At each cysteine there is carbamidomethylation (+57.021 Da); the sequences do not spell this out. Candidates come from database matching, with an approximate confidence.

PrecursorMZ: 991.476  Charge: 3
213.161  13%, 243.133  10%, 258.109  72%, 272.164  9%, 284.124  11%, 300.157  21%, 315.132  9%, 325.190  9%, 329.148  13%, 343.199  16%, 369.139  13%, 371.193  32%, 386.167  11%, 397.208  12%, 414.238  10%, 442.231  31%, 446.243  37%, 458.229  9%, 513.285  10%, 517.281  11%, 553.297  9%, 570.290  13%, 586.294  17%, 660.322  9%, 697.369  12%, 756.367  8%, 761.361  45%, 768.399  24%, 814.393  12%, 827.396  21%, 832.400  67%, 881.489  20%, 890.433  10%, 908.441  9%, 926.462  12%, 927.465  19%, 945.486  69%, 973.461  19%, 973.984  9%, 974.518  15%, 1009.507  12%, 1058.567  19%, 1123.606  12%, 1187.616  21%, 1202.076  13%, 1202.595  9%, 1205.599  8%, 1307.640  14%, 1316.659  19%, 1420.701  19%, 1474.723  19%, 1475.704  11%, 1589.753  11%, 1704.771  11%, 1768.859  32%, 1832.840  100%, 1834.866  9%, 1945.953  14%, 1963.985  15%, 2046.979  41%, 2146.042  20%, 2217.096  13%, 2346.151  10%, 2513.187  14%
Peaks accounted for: 513.285 = y4, 660.322 = y5 +M[Oxidation], 761.361 = y6 +T, 832.400 = y7 +A, 945.486 = y8 +L, 1058.567 = y9 +I, 1187.616 = y10 +E, 1316.659 = y11 +E, 1474.723 = y13 +GT, 1589.753 = y14 +D, 1704.771 = y15 +D, 1832.840 = y17 +GA, 973.461 = y18^2+ +I, 2046.979 = y19 +T, 2146.042 = y20 +V, 2217.096 = y21 +A, 2346.151 = y22 +E, 1202.076 = y23^2+ +G, 258.109 = b3 +AGE, 371.193 = b4 +L, 442.231 = b5 +A, 570.290 = b6 +Q, 756.367 = b8 +GE, 827.396 = b9 +A, 926.462 = b10 +V, 697.369 = y6-CH4SO, 768.399 = y7-CH4SO, 814.393 = y7-H2O, 881.489 = y8-CH4SO, 927.465 = y8-H2O, 2513.187 = y24-H2O, 908.441 = b10-H2O, 1009.507 = b11-H2O, 343.199 = a4, 414.238 = a5, 243.133 = int. EL, 272.164 = int. AVT, 300.157 = int. GEL, 315.132 = int. QGE, 386.167 = int. AQGE
Top candidate: AGELAQGEAVTIGADDGTEEILATM[Oxidation]TQHK
ID confidence: near certain, 99%
Alternatives: -
Mods: oxidation on M25; Formula: C123H202N34O49S; Intensity explained: 73%; Bonds covered: 21 of 28; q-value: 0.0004; Species: Streptomyces rimosus; Measured neutral mass: 2971.406 Da

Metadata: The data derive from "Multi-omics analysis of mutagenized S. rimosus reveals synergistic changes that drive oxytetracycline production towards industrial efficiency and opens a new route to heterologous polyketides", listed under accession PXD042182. The material is from Streptomyces rimosus subsp. rimosus. Experimental condition: material: cells. Proteolysis: trypsin. Instrument = Q Exactive HF. Peaks come from MaxQuant's processed lists, in which most multiply charged fragments are given as 1+.